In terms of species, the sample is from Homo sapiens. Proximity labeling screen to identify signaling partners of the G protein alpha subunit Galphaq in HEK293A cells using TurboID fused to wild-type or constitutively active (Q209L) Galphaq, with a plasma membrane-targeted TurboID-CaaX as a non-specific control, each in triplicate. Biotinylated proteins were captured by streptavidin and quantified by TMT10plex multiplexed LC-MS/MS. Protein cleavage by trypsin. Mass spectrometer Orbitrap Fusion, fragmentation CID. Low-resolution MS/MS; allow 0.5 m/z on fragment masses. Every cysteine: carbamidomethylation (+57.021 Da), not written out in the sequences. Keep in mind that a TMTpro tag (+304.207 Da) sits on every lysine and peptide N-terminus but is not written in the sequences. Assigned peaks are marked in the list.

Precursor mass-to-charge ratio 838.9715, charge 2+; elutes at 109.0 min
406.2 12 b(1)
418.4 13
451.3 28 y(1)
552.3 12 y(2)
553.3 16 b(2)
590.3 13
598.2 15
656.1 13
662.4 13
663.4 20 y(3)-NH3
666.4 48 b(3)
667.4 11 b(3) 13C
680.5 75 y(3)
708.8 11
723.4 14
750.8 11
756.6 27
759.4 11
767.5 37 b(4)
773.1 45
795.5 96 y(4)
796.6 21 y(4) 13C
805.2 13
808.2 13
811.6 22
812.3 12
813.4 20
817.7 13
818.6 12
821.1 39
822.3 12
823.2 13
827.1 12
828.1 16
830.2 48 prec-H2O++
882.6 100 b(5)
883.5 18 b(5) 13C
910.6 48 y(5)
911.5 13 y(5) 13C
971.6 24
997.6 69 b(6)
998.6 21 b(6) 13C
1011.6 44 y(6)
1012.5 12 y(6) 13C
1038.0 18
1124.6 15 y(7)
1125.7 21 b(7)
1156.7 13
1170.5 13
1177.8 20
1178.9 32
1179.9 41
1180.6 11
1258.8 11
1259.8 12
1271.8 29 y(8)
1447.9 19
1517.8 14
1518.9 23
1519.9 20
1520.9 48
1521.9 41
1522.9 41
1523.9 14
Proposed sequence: TFLTN(deam)DQTK
Posterior probability: 99%
Modifications: deamidation on N5
Chemical formula: C62[13C]14H123N13[15N]4O24
Theoretical neutral mass: 1675.9278 Da
Error: +0.4 ppm
Cleavages seen: 8 of 8
Order taken from the database: none